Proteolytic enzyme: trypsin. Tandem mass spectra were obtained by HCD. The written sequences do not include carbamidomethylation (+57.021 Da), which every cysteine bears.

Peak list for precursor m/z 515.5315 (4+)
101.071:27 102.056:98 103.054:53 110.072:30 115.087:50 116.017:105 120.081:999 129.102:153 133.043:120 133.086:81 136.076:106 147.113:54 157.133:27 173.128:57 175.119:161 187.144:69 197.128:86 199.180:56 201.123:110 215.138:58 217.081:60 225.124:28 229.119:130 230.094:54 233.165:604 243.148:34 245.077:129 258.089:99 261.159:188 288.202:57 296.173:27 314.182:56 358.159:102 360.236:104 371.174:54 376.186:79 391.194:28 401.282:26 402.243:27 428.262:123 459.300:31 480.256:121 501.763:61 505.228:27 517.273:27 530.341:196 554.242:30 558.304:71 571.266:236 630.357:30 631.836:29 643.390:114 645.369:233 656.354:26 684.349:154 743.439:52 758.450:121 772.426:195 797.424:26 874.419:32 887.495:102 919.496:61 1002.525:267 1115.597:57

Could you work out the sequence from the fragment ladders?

Precursor record: m/z 515.5315 | charge 4+ | neutral mass 2058.097 Da.

The y-ion series, read from the C-terminus, with a start of 19.018 (water plus a proton):
y1 147.113: +128.095 = K
y3 360.236: +213.123 = a mass that would fit G + R, or N + V
y4 459.300: +99.064 = V
y5 530.341: +71.041 = A
y6 645.369: +115.028 = D
y7 758.450: +113.081 = L/I
y8 887.495: +129.045 = E
y9 1002.525: +115.030 = D
y10 1115.597: +113.072 = L/I
From the last y ion to the intact peptide (MH+): 943.51 = residues not identified by this step

b ladder, read from the N-terminal end, beginning with a proton (1.007):
b2 243.148: +242.141 = a mass that would fit E + L/I, or K + N
b3 314.182: +71.034 = A
b5 571.266: +257.084 = a mass that would fit C(+57.02) + P, or E + Q
b6 684.349: +113.083 = L/I
b7 797.424: +113.075 = L/I

Across the two ladders, b 797.424 to the complement of y 1115.597: 147.09 = F

Result: (242.141 Da)A(257.084 Da)LLFLDELDAV(213.123 Da)K, incomplete where a mass is shown. Each L may be isoleucine.

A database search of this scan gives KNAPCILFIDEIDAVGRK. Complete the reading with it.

242.141: KN, 242.138 by calculation
257.084: PC(+57.02), 257.083 by calculation
213.123: GR, 213.123 by calculation
Calculated mass 2058.093 Da; observed 2058.097 Da.

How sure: 99%
Explained peaks: 147.113 y1, 360.236 y3, 459.300 y4, 530.341 y5, 645.369 y6, 758.450 y7, 887.495 y8, 1002.525 y9, 501.763 y9++, 1115.597 y10, 558.304 y10++, 631.836 y11++, 243.148 b2, 314.182 b3, 571.266 b5, 684.349 b6, 797.424 b7, 129.102 y1-H2O, 296.173 b3-H2O, 554.242 b5-NH3, 656.354 a6, 201.123 internal-ID-CO, 217.081 internal-DE-CO, 229.119 internal-ID, 230.094 internal-PC-CO, 233.165 internal-LF-CO, 245.077 internal-DE, 258.089 internal-PC, 261.159 internal-LF, 358.159 internal-IDE, 371.174 internal-PCI, 376.186 internal-FID, 505.228 internal-FIDE, 102.056 imm E, 120.081 imm F, 133.043 imm C(cam)